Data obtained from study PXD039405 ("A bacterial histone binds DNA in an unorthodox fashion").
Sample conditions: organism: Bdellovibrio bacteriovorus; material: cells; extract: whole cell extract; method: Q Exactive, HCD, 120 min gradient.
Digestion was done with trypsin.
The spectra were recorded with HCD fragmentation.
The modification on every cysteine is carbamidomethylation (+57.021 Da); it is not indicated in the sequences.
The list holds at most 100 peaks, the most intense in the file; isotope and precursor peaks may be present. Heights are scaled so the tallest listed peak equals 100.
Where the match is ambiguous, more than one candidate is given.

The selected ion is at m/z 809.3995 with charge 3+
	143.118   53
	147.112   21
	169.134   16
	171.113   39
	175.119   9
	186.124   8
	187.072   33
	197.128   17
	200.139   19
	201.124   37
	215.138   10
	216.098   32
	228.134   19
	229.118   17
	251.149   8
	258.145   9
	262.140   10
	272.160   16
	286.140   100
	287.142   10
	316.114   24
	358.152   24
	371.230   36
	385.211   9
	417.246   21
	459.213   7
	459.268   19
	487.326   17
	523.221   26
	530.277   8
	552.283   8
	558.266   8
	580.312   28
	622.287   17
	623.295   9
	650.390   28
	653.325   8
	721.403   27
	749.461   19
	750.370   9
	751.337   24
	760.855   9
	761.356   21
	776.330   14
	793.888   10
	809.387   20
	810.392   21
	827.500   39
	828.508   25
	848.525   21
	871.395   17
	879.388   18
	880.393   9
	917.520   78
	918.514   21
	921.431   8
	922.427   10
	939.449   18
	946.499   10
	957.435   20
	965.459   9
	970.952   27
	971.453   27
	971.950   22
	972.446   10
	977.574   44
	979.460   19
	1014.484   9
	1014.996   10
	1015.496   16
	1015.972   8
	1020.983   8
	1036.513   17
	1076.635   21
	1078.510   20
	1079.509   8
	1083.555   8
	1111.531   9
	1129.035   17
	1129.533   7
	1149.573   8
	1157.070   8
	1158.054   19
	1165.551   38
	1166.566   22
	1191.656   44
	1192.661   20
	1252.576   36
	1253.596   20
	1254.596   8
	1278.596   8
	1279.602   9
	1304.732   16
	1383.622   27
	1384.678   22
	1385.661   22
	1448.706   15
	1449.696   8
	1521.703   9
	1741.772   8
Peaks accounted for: 143.118 [a2] | 147.112 [y1] | 171.113 [b2] | 258.145 [a3] | 262.140 [y2] | 272.160 [internal-GIT] | 286.140 [b3] | 287.142 [b3 iso1] | 385.211 [internal-GDIV] | 523.221 [y4] | 622.287 [y5] | 623.295 [y5 iso1] | 751.337 [y6] | 879.388 [y7] | 880.393 [y7 iso1] | 1014.484 [y18^2] | 1157.070 [y21^2] | 1278.596 [y11] | 1279.602 [y11 iso1] | 1448.706 [y13]
Best hit: IGDIVDDIHGITANLQEVM[Oxidation]NDK (secure, 99%)
Modified residues: oxidation on M19
Calculated mass: 2425.1795 Da
Precursor mass error: -1.2 ppm
Matched intensity: 22%
Bond coverage: 12 of 21
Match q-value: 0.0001
From protein: Organic solvent ABC transporter substrate-binding protein (B9G79_03770, A0A1Z3N5J6)
Residues: 196-217
Organism: Bdellovibrio bacteriovorus
Precursor neutral mass: 2425.177 Da